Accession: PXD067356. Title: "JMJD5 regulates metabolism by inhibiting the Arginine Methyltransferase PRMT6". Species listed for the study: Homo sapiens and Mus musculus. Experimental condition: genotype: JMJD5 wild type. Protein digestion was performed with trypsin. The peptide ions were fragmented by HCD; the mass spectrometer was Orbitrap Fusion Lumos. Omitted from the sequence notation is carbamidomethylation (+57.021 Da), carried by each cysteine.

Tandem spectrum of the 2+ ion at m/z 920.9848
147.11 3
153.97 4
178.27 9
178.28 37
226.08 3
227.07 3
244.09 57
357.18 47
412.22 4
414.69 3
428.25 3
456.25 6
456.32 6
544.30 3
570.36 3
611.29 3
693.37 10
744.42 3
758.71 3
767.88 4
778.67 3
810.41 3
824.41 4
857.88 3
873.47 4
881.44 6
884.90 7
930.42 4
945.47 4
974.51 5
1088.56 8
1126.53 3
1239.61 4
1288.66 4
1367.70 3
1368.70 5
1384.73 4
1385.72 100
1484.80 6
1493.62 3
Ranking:
  DQIVPSLNTESSNPVLK	0.99
Elemental formula: C79H133N21O29 | Calculated monoisotopic mass: 1839.9578 Da | Intensity explained: 71% | Taxon: Homo sapiens
Peak assignments:
147.11  y1
226.08  b2-H2O
227.07  b2-NH3
244.09  b2
357.18  b3
412.22  int PSLN
428.25  a4
456.25  b4
456.32  y4
570.36  y5
693.37  y13²⁺
744.42  y7
873.47  y8
974.51  y9
1088.56  y10
1367.70  y13-H2O
1368.70  y13-NH3
1385.72  y13
1484.80  y14